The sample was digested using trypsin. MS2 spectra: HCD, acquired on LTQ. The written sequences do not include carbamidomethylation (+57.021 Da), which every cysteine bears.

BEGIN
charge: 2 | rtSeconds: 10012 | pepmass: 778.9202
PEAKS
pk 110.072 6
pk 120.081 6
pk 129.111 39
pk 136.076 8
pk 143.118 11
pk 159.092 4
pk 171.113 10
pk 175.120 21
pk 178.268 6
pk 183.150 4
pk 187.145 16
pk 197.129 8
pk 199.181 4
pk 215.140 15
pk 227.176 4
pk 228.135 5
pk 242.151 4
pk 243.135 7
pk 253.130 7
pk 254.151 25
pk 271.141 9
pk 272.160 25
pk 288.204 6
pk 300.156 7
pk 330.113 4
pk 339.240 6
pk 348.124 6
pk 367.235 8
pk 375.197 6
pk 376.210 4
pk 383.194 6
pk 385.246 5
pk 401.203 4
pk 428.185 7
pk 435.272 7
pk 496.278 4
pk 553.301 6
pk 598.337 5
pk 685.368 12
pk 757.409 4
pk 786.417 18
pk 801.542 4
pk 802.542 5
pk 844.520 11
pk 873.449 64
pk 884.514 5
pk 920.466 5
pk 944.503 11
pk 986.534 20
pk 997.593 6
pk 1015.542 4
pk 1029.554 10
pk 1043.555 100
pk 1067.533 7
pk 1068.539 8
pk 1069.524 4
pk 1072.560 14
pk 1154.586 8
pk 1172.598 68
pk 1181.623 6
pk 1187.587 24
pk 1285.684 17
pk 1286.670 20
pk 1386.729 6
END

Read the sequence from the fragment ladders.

A precursor at m/z 778.9202 with charge 2+ means a neutral mass of 1555.826 Da.

The y ladder begins at 19.018 (water plus a proton) and is read from the C-terminus:
y1 175.120: +156.102 = R
y2 288.204: +113.084 = L/I
y3 435.272: +147.068 = F
y4 598.337: +163.065 = Y
y5 685.368: +87.031 = S
y6 786.417: +101.049 = T
y7 873.449: +87.032 = S
y8 986.534: +113.085 = L/I
y9 1043.555: +57.021 = G
y10 1172.598: +129.043 = E
y11 1285.684: +113.086 = L/I
y12 1386.729: +101.045 = T
Final y -> MH+: 170.10 = a gap consistent with A + V, or G + L/I

The b series is read from the N-terminus and starts from a proton (1.007):
b2 171.113: +170.106 = a gap consistent with A + V, or G + L/I
b3 272.160: +101.047 = T
b4 385.246: +113.086 = L/I

These singly charged ions give only part of the sequence: [170.106 Da]TLEGLSTSYFLR. Any L could be I.

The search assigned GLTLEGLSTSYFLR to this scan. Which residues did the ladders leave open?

- GL: calculated 170.106, observed 170.106
The whole peptide comes to 1555.825 Da, against 1555.826 measured.

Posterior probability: 99%
Marked peaks: y9+ 1043.555 | y10+ 1172.598 | y7+ 873.449 | b3-H2O+ 254.151 | b3+ 272.160 | y1+ 175.120 | y8+ 986.534 | y6+ 786.417 | y11+ 1285.684 | internal-LT-CO 187.145 | internal-LT 215.140 | y5+ 685.368 | a2+ 143.118 | b2+ 171.113 | b4-H2O+ 367.235 | y10-H2O+ 1154.586 | immonium Y 136.076 | internal-LT-H2O 197.129 | internal-LEG 300.156 | internal-LE 243.135 | y3+ 435.272 | immonium F 120.081 | y2+ 288.204 | b6-H2O+ 553.301 | y12+ 1386.729 | y4+ 598.337 | b4+ 385.246 | internal-TLEG 401.203 | b5-H2O+ 496.278